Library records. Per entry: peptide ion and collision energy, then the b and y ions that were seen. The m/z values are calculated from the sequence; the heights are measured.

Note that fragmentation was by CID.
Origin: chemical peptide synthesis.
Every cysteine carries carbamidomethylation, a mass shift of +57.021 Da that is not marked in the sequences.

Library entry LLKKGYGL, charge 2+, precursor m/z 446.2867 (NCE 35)
132.102 3 "y1"
189.123 10 "y2"
227.175 13 "b2"
270.697 1 "b5^2"
333.203 15 "y6^2"
352.187 4 "y3"
355.270 3 "b3"
380.739 13 "b7^2"
389.745 78 "y7^2"
409.208 5 "y4"
483.365 2 "b4"
537.303 21 "y5"
540.387 2 "b5"
665.398 100 "y6"
703.450 4 "b6"
760.472 4 "b7"
778.482 16 "y7"

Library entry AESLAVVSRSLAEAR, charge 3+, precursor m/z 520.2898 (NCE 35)
175.119 10 "y1"
201.087 17 "b2"
223.622 2 "y4^2"
246.156 4 "y2"
280.164 2 "y5^2"
288.119 9 "b3"
323.680 1 "y6^2"
375.199 11 "y3"
401.203 7 "b4"
401.730 16 "y7^2"
445.246 18 "y8^2"
446.236 74 "y4"
457.259 28 "b9^2"
472.240 13 "b5"
494.780 31 "y9^2"
500.775 26 "b10^2"
544.315 40 "y10^2"
557.317 46 "b11^2"
559.320 13 "y5"
571.309 7 "b6"
579.833 40 "y11^2"
592.835 14 "b12^2"
636.375 22 "y12^2"
646.352 24 "y6"
657.357 50 "b13^2"
670.377 17 "b7"
679.891 100 "y13^2"
692.875 6 "b14^2"
744.412 4 "y14^2"
757.409 5 "b8"
802.453 1 "y7"
913.510 1 "b9"
1000.542 5 "b10"

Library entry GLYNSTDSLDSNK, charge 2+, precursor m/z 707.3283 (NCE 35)
261.156 8 "y2"
332.169 4 "y6^2"
334.176 2 "b3"
348.188 44 "y3"
389.682 6 "y7^2"
440.206 2 "y8^2"
448.219 2 "b4"
463.215 54 "y4"
535.251 28 "b5"
540.744 1 "y10^2"
576.299 31 "y5"
622.276 33 "y11^2"
636.299 6 "b6"
663.331 7 "y6"
678.818 46 "y12^2"
838.358 16 "b8"
879.405 100 "y8"
951.442 16 "b9"
1066.469 23 "b10"
1153.501 10 "b11"
1267.544 7 "b12"

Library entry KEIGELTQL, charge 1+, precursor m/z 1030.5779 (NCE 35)
361.208 3 "y3"
371.229 6 "b3"
428.250 3 "b4"
474.292 2 "y4"
557.293 28 "b5"
603.335 1 "y5"
660.356 8 "y6"
670.377 63 "b6"
771.425 64 "b7"
773.440 20 "y7"
899.483 100 "b8"
902.483 8 "y8"

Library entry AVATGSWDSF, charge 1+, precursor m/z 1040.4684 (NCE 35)
343.198 2 "b4"
368.145 2 "y3"
400.219 2 "b5"
487.251 7 "b6"
554.225 11 "y4"
641.257 7 "y5"
673.330 18 "b7"
698.278 18 "y6"
788.357 51 "b8"
799.326 80 "y7"
870.363 100 "y8"
875.389 49 "b9"

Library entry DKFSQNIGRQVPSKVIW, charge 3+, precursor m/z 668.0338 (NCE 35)
205.097 8 "y1"
244.129 4 "b2"
318.181 11 "y2"
365.218 3 "y6^2"
391.198 8 "b3"
414.753 3 "y7^2"
417.250 1 "y3"
478.230 3 "b4"
523.773 7 "b9^2"
545.345 3 "y4"
556.832 26 "y9^2"
585.343 18 "y10^2"
587.802 10 "b10^2"
606.288 8 "b5"
632.377 8 "y5"
637.336 67 "b11^2"
641.885 11 "y11^2"
685.862 3 "b12^2"
698.907 7 "y12^2"
720.331 6 "b6"
729.429 47 "y6"
762.936 7 "y13^2"
793.426 25 "b14^2"
806.452 56 "y14^2"
828.498 11 "y7"
833.415 25 "b7"
842.960 46 "b15^2"
879.986 100 "y15^2"
890.437 8 "b8"
899.502 90 "b16^2"
956.556 3 "y8"
1273.665 7 "b11"

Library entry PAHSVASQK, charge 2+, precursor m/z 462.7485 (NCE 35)
147.113 3 "y1"
169.097 3 "b2"
275.171 1 "y2"
306.156 8 "b3"
362.203 7 "y3"
378.704 100 "y7^2"
389.696 2 "b8^2"
393.188 4 "b4"
414.222 20 "y8^2"
433.241 8 "y4"
492.257 3 "b5"
532.309 10 "y5"
563.294 8 "b6"
619.341 32 "y6"
650.326 2 "b7"
756.400 17 "y7"
778.384 5 "b8"
827.437 3 "y8"

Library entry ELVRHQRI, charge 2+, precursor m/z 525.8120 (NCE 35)
243.134 3 "b2"
288.203 3 "y2"
342.202 1 "b3"
355.214 2 "y5^2"
382.214 4 "b6^2"
404.749 17 "y6^2"
416.262 5 "y3"
460.265 100 "b7^2"
461.291 58 "y7^2"
498.303 12 "b4"
553.320 19 "y4"
635.362 5 "b5"
763.421 6 "b6"

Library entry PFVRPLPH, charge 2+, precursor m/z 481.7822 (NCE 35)
156.077 13 "y1"
245.128 17 "b2"
250.653 2 "b4^2"
253.130 37 "y2"
299.179 12 "b5^2"
344.197 3 "b3"
355.721 18 "b6^2"
359.722 5 "y6^2"
366.214 1 "y3"
404.247 47 "b7^2"
433.256 9 "y7^2"
463.266 41 "y4"
500.298 24 "b4"
597.351 13 "b5"
619.367 12 "y5"
710.435 100 "b6"
718.436 45 "y6"
807.488 20 "b7"
865.504 11 "y7"

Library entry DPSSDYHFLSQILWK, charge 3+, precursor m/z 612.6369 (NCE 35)
213.087 11 "b2"
300.119 4 "b3"
333.192 6 "y2"
387.151 3 "b4"
387.729 1 "y6^2"
401.654 2 "b7^2"
446.276 4 "y3"
475.188 7 "b8^2"
502.178 12 "b5"
517.805 7 "y8^2"
531.730 6 "b9^2"
559.360 4 "y4"
575.246 6 "b10^2"
586.335 8 "y9^2"
639.275 1 "b11^2"
667.866 21 "y10^2"
687.419 5 "y5"
695.817 6 "b12^2"
725.380 16 "y11^2"
752.359 5 "b13^2"
768.896 43 "y12^2"
774.451 14 "y6"
802.300 3 "b7"
812.412 100 "y13^2"
845.399 2 "b14^2"
860.938 2 "y14^2"
887.535 6 "y7"
1034.603 4 "y8"

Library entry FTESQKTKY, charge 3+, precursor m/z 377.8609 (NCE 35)
182.081 11 "y1"
249.123 10 "b2"
310.176 2 "y2"
334.192 2 "y5^2"
361.179 3 "b6^2"
411.224 5 "y3"
442.230 39 "y7^2"
475.751 13 "b8^2"
492.753 100 "y8^2"
539.319 10 "y4"
754.409 2 "y6"

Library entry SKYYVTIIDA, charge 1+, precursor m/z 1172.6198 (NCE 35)
542.261 2 "b4"
631.366 1 "y6"
641.329 24 "b5"
742.377 15 "b6"
855.461 86 "b7"
968.545 100 "b8"
1083.572 57 "b9"
1085.588 2 "y9"

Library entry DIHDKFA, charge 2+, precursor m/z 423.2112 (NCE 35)
229.118 7 "b2"
237.123 9 "y2"
309.156 100 "y5^2"
365.218 19 "y3"
366.177 60 "b3"
378.687 34 "b6^2"
480.245 17 "y4"
481.204 9 "b4"
609.299 10 "b5"
617.304 35 "y5"
756.367 2 "b6"